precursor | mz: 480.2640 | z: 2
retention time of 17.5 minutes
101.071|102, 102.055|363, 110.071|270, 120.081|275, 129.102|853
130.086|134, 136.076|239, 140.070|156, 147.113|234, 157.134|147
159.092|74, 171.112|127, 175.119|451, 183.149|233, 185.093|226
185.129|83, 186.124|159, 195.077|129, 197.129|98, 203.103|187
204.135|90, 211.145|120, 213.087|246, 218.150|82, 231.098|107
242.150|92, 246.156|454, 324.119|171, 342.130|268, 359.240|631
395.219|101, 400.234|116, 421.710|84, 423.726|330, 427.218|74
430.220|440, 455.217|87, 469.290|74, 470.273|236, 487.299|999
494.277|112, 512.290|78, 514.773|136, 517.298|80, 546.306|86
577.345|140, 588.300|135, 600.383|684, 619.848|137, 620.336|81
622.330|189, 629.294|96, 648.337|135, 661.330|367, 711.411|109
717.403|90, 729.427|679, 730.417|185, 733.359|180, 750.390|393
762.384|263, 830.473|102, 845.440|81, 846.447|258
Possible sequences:
- ETELQIAR: 90%
Mods: none
Chemical formula: C40H70N12O15
Precursor mass error: +5.3 ppm
Fragment annotation:
| m/z | ion |
|---|---|
| 101.071 | imm(Q) |
| 102.055 | a1 |
| 175.119 | y1 |
| 203.103 | a2 |
| 213.087 | b2-H2O |
| 231.098 | b2 |
| 246.156 | y2 |
| 342.130 | b3-H2O |
| 359.240 | y3 |
| 455.217 | b4-H2O |
| 469.290 | y4-H2O |
| 470.273 | y4-NH3 |
| 487.299 | y4 |
| 600.383 | y5 |
| 711.411 | y6-H2O |
| 729.427 | y6 |
| 830.473 | y7 |

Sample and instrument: The sample comes from Akkermansia muciniphila ATCC BAA-835. Experimental condition: strain: MucT (ATCC BAA-835); material: cells; medium: basal medium; treatment: vehicle control; time: 12 h. Proteins were cut into peptides with trypsin. Spectra were recorded on Orbitrap Exploris 480 using HCD fragmentation.